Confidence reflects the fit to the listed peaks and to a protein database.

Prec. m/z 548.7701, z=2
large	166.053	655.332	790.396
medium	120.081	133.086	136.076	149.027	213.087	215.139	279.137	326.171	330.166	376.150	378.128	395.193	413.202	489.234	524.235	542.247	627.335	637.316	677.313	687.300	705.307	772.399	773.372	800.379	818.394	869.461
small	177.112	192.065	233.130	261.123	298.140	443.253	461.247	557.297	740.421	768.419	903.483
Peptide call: YPDLSELLM(ox)
Confidence: 0.99
Could also be: -
Modified residues: oxidation on M9
Molecular formula: C49H77N9O17S
Bonds covered: 6 of 8
Source protein: Nuclear pore complex protein Nup155 (NUP155, O75694)
Residues: 40-48
Species: Homo sapiens
Residues whose order the peaks leave open: Y1-P2, S5-E6
Matched peaks:
mz,ion
136.08,Y immonium
166.05,y1
213.09,internal PD
215.14,y2-64
233.13,a2
261.12,b2
279.14,y2
326.17,internal PDL
330.17,internal LSE
376.15,b3
413.20,internal PDLS
443.25,internal LSEL
489.23,b4
542.25,internal PDLSE
655.33,internal PDLSEL
677.31,a6
687.30,b6-18
705.31,b6
790.40,a7
800.38,b7-18
818.39,b7
869.46,y8-64

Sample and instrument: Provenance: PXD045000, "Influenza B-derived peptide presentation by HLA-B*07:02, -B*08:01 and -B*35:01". This sample is of Homo sapiens origin. The study identifies influenza B virus peptides presented by HLA-B*07:02, -B*08:01 and -B*35:01, using C1R B-lymphoblastoid cells transfected with each allele, infected with influenza B or left uninfected, and profiling HLA class I immunopeptidomes. This deposit holds the uninfected C1R.B*07:02 and C1R.B*35:01 samples, each split into 9 peptide fraction pools. Conditions of this sample: strain: C1R.B*35:01; material: B-lymphoblastoid cells; genotype: transfected with HLA-B*35:01; treatment: uninfected; extract: HLA class I peptides immunopurified with W6/32 antibody; fraction: pool 5. The peptides were not produced by a protease digestion step. Instrument = Q Exactive.